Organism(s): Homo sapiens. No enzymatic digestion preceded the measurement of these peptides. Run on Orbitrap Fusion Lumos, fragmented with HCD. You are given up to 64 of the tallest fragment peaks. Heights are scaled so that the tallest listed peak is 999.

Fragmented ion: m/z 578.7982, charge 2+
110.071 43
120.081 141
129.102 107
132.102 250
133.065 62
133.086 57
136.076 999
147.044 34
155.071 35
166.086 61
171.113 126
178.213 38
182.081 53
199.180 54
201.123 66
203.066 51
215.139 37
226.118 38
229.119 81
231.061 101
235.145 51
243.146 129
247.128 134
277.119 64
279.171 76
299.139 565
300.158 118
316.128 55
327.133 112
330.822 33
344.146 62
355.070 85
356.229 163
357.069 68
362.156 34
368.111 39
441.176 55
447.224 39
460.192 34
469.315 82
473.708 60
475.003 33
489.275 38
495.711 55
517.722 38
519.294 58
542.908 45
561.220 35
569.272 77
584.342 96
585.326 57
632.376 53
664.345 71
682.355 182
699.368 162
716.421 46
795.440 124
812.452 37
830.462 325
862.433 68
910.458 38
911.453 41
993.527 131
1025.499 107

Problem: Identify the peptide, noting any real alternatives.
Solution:
1. YYNKIIDDL (prob. 99%)

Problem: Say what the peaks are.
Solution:
132.102,y1
247.128,y2
362.156,y3
716.421,y6
830.462,y7
993.527,y8
327.133,b2
441.176,b3
569.272,b4
682.355,b5
795.440,b6
910.458,b7
1025.499,b8
229.119,y2-H2O
344.146,y3-H2O
812.452,y7-H2O
664.345,b5-H2O
447.224,b7-NH3 2+
299.139,a2
203.066,internal DD-CO
231.061,internal DD
243.146,internal NK
356.229,internal NKI
469.315,internal NKII
519.294,internal YNKI
136.076,Y immonium
911.453,b7 M+1

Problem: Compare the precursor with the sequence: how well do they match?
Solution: Error +0.6 ppm vs. calculated m/z 578.7979.

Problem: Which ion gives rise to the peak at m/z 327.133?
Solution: m/z 327.133 is b2: the first 2 residues (YY), charge 1+.